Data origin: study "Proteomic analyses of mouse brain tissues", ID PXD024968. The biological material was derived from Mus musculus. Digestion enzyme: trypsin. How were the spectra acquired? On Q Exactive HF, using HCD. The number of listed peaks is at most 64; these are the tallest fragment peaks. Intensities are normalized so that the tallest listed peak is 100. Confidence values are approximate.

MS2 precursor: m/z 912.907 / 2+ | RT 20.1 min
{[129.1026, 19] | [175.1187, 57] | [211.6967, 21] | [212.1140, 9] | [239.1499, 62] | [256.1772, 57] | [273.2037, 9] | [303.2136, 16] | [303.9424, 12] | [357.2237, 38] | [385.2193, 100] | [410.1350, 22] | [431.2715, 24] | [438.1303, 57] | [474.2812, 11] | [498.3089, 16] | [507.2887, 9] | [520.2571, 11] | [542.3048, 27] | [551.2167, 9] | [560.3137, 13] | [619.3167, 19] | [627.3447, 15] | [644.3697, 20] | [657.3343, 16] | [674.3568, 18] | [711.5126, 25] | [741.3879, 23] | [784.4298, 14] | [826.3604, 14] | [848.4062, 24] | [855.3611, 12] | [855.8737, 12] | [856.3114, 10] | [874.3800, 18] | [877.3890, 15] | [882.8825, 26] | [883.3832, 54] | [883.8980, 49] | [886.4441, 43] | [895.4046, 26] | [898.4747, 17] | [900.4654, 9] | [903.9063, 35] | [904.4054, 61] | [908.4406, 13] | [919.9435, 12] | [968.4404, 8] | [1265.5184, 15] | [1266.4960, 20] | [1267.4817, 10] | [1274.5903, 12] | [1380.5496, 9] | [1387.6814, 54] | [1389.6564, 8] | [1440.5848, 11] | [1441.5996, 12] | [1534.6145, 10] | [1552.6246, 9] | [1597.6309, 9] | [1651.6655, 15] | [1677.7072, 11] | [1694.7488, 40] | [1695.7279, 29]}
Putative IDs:
1. VRELENEVENEQKR, carrying an iron(III) ion in place of three protons (+52.911 Da) at an undetermined site (90%)
Protein: Myosin-4 (Myh4, Q5SX39) | Organism: Mus musculus | Neutral mass: 1823.799 Da
Fragment matches:
| m/z | ion |
|---|---|
| 385.2193 | b3 |
| 239.1499 | b2-17 |
| 904.4054 | parent-18^2+ M+1 |
| 175.1187 | y1 |
| 256.1772 | b2 |
| 357.2237 | a3 |
| 903.9063 | parent-18^2+ |
| 542.3048 | y4-18 |
| 431.2715 | y3 |
| 741.3879 | b6 |
| 674.3568 | y5 |
| 303.2136 | y2 |
| 657.3343 | y5-17 |
| 627.3447 | b5 |
| 560.3137 | y4 |
| 1441.5996 | y11 M+1 |
| 1440.5848 | y11 |
| 856.3114 | y6 |